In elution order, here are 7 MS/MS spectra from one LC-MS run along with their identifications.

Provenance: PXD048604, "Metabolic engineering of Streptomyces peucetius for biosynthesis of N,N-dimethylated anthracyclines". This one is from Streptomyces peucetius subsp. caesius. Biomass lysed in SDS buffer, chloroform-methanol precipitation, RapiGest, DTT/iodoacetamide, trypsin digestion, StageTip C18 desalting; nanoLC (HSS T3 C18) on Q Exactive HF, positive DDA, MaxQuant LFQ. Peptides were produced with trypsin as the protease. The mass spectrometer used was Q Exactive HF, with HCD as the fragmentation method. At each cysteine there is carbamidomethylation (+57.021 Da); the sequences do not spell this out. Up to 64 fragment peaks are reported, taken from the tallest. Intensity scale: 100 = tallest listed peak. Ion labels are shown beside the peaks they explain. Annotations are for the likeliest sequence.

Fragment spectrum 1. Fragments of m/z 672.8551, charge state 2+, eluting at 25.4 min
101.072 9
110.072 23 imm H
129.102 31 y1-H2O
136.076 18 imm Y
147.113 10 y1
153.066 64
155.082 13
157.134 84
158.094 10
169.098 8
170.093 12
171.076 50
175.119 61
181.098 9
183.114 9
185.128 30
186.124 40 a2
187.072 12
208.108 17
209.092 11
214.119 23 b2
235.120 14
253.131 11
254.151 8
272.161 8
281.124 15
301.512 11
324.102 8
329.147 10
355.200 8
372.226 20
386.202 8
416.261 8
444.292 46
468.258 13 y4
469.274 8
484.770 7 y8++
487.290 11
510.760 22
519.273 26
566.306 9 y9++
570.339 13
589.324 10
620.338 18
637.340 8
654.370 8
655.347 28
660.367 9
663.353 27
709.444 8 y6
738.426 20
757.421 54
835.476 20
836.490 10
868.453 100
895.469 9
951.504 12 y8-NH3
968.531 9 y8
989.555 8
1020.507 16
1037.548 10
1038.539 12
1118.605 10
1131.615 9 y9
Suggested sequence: NVYCVIKSPHK
Est. probability: 0.90
Not ruled out: nothing close

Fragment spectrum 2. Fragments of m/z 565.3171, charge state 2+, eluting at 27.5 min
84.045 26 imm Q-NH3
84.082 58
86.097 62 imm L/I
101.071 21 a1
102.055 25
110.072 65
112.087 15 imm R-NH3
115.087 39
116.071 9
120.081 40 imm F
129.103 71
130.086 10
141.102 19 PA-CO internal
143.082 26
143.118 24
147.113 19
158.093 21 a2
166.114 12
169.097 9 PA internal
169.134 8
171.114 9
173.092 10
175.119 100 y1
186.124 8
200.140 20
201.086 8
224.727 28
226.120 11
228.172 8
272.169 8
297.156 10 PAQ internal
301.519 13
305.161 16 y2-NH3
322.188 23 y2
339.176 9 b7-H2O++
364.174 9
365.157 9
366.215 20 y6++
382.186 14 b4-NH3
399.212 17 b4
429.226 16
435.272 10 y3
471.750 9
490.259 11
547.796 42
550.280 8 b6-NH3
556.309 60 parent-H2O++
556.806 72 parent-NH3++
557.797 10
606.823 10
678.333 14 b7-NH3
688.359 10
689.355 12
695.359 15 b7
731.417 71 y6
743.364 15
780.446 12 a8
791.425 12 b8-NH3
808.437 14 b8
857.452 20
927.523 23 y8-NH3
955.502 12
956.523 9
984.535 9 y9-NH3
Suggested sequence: QGGRPAQLFR
Est. probability: 0.90
Not ruled out: nothing close

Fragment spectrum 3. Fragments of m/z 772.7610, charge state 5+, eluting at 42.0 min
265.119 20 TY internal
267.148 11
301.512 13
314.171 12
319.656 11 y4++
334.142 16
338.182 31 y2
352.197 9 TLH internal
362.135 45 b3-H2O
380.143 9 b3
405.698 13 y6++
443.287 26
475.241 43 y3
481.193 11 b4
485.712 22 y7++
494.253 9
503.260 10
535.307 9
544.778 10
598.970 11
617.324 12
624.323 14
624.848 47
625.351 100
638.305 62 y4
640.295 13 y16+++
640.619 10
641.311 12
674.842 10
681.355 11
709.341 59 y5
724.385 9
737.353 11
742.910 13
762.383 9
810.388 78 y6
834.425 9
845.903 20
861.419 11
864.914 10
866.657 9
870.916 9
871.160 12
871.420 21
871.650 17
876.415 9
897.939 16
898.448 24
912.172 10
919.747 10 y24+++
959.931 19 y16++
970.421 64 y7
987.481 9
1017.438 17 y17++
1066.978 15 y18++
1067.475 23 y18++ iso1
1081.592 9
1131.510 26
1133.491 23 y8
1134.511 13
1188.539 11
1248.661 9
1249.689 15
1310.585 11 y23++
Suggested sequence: DTYTGTLHTLHGSTIEVDGDRAGVETYCTAYHYR
Est. probability: 0.90
Not ruled out: nothing close

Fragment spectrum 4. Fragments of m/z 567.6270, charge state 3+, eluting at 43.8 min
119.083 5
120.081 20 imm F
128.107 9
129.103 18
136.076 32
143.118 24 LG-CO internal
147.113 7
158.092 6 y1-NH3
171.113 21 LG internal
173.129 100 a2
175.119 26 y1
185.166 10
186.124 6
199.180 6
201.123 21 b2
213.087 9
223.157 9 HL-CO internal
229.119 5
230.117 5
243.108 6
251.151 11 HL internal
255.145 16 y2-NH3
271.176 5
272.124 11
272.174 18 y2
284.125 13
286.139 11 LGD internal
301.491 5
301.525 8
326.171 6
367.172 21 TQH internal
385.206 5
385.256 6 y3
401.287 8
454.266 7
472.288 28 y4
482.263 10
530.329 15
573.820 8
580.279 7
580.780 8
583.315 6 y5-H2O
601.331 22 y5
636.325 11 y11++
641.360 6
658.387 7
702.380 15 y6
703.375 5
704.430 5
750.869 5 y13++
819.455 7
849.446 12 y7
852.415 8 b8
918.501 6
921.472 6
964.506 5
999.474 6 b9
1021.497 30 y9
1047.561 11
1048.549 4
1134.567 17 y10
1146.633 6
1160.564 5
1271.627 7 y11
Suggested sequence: TVTQHLGDFTESLPR
Est. probability: 0.99
Not ruled out: nothing close

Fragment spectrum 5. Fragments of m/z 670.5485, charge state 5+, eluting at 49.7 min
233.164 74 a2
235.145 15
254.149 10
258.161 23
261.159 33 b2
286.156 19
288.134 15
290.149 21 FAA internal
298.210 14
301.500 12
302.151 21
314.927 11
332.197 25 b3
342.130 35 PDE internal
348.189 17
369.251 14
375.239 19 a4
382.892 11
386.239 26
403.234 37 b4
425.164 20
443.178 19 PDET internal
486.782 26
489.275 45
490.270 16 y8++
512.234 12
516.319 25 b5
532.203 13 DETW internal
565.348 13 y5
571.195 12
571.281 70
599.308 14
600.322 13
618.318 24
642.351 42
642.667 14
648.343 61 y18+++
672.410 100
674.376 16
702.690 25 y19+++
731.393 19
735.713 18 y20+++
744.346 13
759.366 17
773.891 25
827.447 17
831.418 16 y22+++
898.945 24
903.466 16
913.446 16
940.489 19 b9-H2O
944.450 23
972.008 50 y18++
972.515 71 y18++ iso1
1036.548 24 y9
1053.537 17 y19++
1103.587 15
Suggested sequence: LFAALPDETWVYPGHGKDTTLGEERPHLAK
Est. probability: 0.90
Not ruled out: nothing close

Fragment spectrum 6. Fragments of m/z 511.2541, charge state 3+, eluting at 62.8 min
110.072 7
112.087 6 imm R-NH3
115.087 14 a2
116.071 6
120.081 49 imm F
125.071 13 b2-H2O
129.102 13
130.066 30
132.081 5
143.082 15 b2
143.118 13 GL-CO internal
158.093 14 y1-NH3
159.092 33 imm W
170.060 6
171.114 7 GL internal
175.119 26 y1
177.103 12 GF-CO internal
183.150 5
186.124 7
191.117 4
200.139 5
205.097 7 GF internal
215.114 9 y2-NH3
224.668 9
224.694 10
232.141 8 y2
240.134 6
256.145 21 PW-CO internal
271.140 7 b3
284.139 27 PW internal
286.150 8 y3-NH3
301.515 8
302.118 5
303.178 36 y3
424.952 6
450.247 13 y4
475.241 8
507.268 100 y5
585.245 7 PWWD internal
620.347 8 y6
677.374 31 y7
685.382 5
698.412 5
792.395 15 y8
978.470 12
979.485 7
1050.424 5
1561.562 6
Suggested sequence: AAQPWWDGLGFAGR
Est. probability: 0.99
Not ruled out: nothing close

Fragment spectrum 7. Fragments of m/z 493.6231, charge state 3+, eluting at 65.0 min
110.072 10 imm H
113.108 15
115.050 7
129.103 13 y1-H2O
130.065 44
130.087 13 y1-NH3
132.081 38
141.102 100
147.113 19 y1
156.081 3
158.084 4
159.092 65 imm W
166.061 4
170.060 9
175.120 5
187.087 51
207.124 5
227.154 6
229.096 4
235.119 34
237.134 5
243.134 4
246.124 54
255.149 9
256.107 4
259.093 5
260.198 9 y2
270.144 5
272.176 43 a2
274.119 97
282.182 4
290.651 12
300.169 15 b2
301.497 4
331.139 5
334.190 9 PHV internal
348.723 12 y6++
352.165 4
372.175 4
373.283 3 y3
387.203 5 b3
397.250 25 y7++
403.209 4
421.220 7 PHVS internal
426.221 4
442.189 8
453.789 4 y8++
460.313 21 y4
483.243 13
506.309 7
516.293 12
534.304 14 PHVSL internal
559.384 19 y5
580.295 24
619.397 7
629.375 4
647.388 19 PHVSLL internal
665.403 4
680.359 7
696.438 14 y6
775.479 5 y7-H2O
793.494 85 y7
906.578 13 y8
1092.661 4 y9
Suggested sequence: LWSWLPHVSLLK
Est. probability: 0.98
Not ruled out: nothing close